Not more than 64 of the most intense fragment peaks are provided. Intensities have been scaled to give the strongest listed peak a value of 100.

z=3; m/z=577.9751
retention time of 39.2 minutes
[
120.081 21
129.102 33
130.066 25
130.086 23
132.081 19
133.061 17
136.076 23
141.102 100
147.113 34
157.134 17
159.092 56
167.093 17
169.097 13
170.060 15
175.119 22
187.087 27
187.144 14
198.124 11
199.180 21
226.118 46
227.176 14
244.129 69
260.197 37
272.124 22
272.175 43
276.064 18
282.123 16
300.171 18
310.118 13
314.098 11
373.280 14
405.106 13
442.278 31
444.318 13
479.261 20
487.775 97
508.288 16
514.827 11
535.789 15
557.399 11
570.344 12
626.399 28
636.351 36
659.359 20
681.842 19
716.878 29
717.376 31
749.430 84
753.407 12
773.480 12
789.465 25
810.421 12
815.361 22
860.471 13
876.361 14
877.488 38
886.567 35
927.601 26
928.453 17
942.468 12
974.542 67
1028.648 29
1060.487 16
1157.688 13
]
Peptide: LWDC(cam)ETGK(cam)QLALLK
Probability: 70%
Runners-up: something unlisted (prob. 30%)
Observed mass: 1730.903 Da
Marked peaks: y1 = 147.11, y2 = 260.20, y3 = 373.28, y3^2 = 187.14, y4 = 444.32, y5 = 557.40, y8 = 927.60, y9 = 1028.65, y9^2 = 514.83, y10 = 1157.69, y11^2 = 659.36, y12^2 = 716.88, b2 = 300.17, y1-H2O = 129.10, y1-NH3 = 130.09, y10-H2O^2 = 570.34, a2 = 272.18, internal DC(cam)E = 405.11, immonium W = 159.09, y12^2+i = 717.38

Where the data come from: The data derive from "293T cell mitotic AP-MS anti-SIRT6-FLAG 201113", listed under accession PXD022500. Source organism: Homo sapiens. Sample conditions: strain: HEK293T; material: cells; treatment: paclitaxel (mitotic arrest); time: mitosis; medium: DMEM with 10% fetal bovine serum; extract: anti-FLAG immunoprecipitation, in-gel digest. The enzyme used for digestion was trypsin. Acquisition: HCD on Q Exactive HF.